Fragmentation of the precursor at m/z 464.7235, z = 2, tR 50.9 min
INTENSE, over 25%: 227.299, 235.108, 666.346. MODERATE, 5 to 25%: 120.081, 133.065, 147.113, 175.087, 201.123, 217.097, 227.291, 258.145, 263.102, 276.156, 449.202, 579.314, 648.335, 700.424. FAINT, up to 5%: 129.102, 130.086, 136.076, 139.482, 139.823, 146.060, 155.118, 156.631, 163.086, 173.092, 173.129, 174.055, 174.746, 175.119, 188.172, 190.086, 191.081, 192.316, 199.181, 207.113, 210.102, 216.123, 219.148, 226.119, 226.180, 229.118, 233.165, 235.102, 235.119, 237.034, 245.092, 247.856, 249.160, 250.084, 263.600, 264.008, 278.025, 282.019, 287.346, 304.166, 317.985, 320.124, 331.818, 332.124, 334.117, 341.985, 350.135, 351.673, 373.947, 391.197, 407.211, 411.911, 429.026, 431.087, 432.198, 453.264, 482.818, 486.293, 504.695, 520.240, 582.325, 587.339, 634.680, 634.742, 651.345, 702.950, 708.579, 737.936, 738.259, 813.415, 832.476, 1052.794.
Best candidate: DFSLW[+3.9949]EK
How sure: highly likely
Modified residues: oxidation to kynurenine on W5
Molecular formula: C43H61N9O14
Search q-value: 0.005
Protein: Apolipoprotein B-100 (APOB, P04114)
Location: 3149-3155
Species: Homo sapiens
Matched peaks: imm. F = 120.081 | y1-H2O = 129.102 | y1-NH3 = 130.086 | y1 = 147.113 | internal SL-CO = 173.129 | internal SL = 201.123 | a2 = 235.108 | b2-H2O = 245.092 | y2-H2O = 258.145 | b2 = 263.102 | y2 = 276.156 | internal LW[+3.9949] = 304.166 | internal W[+3.9949]E = 320.124 | b3-H2O = 332.124 | b3 = 350.135 | internal SLW[+3.9949] = 391.197 | y6^2+ = 407.211 | y3-NH3 = 449.202 | internal SLW[+3.9949]E = 520.240 | y4 = 579.314 | y5-H2O = 648.335 | y5 = 666.346 | y6 = 813.415

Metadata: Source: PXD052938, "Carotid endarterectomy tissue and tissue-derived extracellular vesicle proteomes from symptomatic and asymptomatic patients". Sample: Homo sapiens. Carotid endarterectomy specimens from symptomatic and asymptomatic patients were dissected into the maximally diseased plaque zone and adjacent marginal zones. Extracellular vesicles were isolated from each region and profiled by label-free proteomics alongside a subset of intact tissues. The aim is to see how the plaque vesicle proteome differs by symptom status and tissue region. Tissue was pulverised and extracted in RIPA buffer. EVs were isolated by collagenase digestion, size exclusion chromatography and density gradient ultracentrifugation. Digestion used the PreOmics iST kit (Lys-C/trypsin). Label-free LC-MS/MS was run on an Orbitrap Exploris 480. The peptides come from proteins digested with trypsin. Measured on Orbitrap Exploris 480 (HCD).